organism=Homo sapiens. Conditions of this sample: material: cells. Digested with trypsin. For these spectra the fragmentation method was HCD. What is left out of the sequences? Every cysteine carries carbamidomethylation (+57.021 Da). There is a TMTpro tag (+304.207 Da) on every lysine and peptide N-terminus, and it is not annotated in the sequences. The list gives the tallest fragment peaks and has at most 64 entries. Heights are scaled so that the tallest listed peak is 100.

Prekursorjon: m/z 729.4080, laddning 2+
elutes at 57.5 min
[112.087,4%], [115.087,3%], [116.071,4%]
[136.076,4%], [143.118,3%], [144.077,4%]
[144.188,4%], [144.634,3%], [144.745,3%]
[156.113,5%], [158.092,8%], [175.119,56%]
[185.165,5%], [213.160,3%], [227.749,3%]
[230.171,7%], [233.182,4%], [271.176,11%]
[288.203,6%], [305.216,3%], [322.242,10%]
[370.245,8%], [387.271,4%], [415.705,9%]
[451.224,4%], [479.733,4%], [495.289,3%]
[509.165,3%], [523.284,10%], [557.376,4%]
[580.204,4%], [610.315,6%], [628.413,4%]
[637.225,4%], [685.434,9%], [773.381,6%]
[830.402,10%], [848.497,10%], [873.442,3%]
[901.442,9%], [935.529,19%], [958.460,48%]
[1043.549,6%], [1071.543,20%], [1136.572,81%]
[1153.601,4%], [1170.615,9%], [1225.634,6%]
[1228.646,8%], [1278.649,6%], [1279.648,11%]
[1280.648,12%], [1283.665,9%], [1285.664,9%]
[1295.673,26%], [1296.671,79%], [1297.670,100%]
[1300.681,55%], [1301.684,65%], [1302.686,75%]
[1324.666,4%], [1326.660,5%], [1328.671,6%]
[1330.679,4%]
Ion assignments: 175.119 y1 +R, 288.203 y2 +L, 387.271 y3 +V, 557.376 y5 +GI, 628.413 y6 +A, 685.434 y7 +G, 848.497 y8 +Y, 935.529 y9 +S, 523.284 b1 +W[Dioxidation], 610.315 b2 +S, 773.381 b3 +Y, 830.402 b4 +G, 901.442 b5 +A, 958.460 b6 +G, 1071.543 b7 +I, 1170.615 b8 +V, 158.092 y1-NH3, 271.176 y2-NH3, 370.245 y3-NH3, 495.289 a1, 873.442 a5, 1043.549 a7, 112.087 imm(R-NH3), 136.076 imm(Y), 305.216 intact tag
Suggested sequence: W[Dioxidation]SYGAGIVLR
Assignment confidence: 90%
Other possibilities: n/a
Mods: dioxidation on W1 | Formula: C61[13C]7H105N15[15N]2O18 | Share of listed intensity explained: 30% | Bond coverage: 9 of 9 | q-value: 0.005 | Protein: Sorting and assembly machinery component 50 homolog (SAMM50, Q9Y512) | Protein positions: 424-433 | Stretches of unproven order: none